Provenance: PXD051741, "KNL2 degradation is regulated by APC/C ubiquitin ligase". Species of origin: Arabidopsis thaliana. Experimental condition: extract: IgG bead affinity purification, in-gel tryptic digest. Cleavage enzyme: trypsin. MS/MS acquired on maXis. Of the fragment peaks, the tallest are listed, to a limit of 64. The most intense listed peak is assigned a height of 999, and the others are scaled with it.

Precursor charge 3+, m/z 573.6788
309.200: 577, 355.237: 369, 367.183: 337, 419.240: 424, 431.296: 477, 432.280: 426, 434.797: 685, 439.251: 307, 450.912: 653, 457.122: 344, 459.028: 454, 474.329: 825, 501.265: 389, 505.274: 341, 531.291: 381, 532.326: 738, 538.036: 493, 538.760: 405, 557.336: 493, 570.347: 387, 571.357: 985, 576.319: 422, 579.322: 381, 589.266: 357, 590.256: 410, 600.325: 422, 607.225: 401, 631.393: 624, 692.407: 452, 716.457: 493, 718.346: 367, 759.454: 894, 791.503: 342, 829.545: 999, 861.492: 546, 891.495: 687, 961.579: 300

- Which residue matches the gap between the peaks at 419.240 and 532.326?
  The spacing of 113.086 matches leucine or isoleucine (L/I), whose residue mass is 113.084.

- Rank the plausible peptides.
  ALPHLVQMLLETLLK (confidence 99%)

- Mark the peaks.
  y4 474.329 | y6 716.457 | y7 829.545 | b4 419.240 | b5 532.326 | b6 631.393 | b7 759.454